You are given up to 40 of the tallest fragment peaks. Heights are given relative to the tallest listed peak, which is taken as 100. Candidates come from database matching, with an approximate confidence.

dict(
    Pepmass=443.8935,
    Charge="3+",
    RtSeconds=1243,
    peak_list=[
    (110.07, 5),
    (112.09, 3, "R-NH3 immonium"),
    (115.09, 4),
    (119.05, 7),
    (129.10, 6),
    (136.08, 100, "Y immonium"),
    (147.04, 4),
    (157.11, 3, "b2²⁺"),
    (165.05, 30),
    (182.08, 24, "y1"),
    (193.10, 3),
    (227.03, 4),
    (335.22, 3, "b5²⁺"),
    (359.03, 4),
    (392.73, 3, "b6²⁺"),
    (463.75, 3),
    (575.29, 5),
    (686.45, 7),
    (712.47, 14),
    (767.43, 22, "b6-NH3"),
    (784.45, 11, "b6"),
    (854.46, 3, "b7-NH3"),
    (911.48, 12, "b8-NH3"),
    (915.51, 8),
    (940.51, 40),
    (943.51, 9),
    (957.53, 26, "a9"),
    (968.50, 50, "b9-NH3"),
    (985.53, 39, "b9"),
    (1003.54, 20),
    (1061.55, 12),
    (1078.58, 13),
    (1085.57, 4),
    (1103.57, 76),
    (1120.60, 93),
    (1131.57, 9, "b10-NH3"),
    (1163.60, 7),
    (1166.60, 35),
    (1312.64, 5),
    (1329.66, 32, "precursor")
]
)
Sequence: RRLSRDSGGYY, very strong
Modified residues: none; Elemental formula: C56H88N20O18; Monoisotopic mass: 1328.6585 Da; Matched intensity: 45%; Bonds covered: 5 of 10; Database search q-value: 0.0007; Protein match: Protein tyrosine phosphatase receptor type C-associated protein (PTPRCAP, Q14761); Protein's organism: Homo sapiens

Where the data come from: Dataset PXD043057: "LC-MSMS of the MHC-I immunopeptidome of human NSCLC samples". Sample organism: Homo sapiens. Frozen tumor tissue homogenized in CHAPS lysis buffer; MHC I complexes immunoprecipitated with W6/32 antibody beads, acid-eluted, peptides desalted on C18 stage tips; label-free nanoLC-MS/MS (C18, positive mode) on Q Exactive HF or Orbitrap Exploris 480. Sample details: material: lung tumor tissue; clinical group: non-small cell lung carcinoma; extract: MHC class I immunoprecipitation (W6/32), eluted peptides. Enzyme field: none; sample not digested.